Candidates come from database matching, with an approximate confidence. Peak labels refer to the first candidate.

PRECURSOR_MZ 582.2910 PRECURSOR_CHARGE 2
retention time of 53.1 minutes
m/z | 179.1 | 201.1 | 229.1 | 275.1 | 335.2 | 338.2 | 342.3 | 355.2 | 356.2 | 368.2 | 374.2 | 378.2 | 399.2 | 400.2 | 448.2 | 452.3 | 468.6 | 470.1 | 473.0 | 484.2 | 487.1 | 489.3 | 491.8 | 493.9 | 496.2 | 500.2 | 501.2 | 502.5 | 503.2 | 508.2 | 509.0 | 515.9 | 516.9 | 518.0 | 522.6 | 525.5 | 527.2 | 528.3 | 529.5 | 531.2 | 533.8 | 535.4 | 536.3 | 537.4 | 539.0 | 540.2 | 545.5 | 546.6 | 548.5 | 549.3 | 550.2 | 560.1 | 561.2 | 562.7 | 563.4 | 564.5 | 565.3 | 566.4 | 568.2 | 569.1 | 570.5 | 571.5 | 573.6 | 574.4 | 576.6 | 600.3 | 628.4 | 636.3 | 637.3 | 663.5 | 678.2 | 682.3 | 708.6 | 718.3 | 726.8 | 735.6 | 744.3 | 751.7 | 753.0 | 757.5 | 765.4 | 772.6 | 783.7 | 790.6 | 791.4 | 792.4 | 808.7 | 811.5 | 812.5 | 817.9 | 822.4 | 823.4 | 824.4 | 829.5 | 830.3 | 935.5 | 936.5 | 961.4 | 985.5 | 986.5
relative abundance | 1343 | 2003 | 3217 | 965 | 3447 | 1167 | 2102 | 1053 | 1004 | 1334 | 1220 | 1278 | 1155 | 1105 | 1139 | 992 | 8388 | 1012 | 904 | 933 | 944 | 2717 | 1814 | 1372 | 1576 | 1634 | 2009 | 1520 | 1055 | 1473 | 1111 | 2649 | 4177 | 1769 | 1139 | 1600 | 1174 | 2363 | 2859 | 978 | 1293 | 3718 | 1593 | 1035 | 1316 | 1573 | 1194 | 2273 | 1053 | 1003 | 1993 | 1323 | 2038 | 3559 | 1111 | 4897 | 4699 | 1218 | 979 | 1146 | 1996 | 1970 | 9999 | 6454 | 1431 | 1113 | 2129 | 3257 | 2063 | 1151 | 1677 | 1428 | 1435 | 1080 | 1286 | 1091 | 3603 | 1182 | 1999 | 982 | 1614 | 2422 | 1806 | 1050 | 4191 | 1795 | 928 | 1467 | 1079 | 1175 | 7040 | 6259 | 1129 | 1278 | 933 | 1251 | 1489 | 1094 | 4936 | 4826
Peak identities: 179.1 y1, 335.2 y2, 448.2 y3, 549.3 y4, 636.3 y5, 765.4 y6, 822.4 y7, 935.5 y8, 229.1 b2, 342.3 b3, 399.2 b4, 528.3 b5, 829.5 b8, 985.5 b9, 811.5 b8-H2O, 201.1 a2, 573.6 prec-H2O 2+
First choice: DLIGESTIRC[Carbamidomethyl]
Confidence: secure
Precursor error: +1.9 ppm
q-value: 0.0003
Taxon: Homo sapiens
Observed mass: 1162.567 Da

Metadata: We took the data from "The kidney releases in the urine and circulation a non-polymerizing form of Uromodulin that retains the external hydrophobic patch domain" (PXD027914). The sample was obtained from Homo sapiens. Conditions of this sample: method: Orbitrap Fusion Lumos, chymotrypsin digest, CID. Proteolysis was carried out with chymotrypsin. Method used for fragmentation: CID. Fragment masses are of low resolution, good to about 0.5 m/z.